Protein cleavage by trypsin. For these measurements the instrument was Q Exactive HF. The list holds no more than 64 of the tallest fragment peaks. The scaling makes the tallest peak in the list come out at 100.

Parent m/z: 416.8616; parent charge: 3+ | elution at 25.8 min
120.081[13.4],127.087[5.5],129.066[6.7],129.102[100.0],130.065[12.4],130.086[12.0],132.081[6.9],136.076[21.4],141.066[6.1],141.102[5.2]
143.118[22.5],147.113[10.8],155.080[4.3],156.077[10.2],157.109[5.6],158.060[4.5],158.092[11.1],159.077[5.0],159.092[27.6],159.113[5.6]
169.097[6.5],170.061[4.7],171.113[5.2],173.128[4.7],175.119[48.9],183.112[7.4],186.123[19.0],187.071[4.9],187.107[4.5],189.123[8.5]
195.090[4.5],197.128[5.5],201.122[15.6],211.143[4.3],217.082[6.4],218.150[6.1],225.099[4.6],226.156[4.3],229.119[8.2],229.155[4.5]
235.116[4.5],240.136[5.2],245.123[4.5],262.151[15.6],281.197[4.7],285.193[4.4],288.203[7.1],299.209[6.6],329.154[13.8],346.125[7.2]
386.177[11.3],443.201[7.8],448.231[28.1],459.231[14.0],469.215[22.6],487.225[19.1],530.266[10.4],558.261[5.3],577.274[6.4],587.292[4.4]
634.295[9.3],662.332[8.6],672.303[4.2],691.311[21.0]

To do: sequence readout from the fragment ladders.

The precursor ion (m/z 416.8616, charge 3+) has a neutral mass of 1247.563 Da.

y series, read from the C-terminus, starting from water plus a proton (19.018):
y1 175.119: +156.101 = R
y2 262.151: +87.032 = S
y3 448.231: +186.080 = W
y4 577.274: +129.043 = E
y5 634.295: +57.021 = G
y6 691.311: +57.016 = G
Last y ion to MH+: 557.26 = a stretch of undetermined residues

b ions in order from the N-terminus, measured from a proton (1.007):
b ion 329.154: +328.147 = a stretch of undetermined residues
b ion 386.177: +57.023 = G
b ion 487.225: +101.048 = T
b ion 558.261: +71.036 = A
b ion 672.303: +114.042 = tentatively N, or G + G

So far the sequence reads (328.147 Da)GTAGGEWSR, with masses in place of the unread parts.

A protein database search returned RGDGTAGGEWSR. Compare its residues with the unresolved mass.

328.147: RGD, 328.150 by calculation
Whole peptide: calculated 1247.564 Da, measured 1247.563.

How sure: secure
Peak identities: 175.119 is y1+ +R; 262.151 is y2+ +S; 448.231 is y3+ +W; 577.274 is y4+ +E; 634.295 is y5+ +G; 691.311 is y6+ +G; 329.154 is b3+ +RGD; 386.177 is b4+ +G; 487.225 is b5+ +T; 558.261 is b6+ +A; 672.303 is b8+ +GG; 157.109 is y1-H2O+; 158.092 is y1-NH3+; 245.123 is y2-NH3+; 156.077 is b3-H2O++; 469.215 is b5-H2O+; 459.231 is a5+; 530.266 is a6+; 159.092 is imm(W)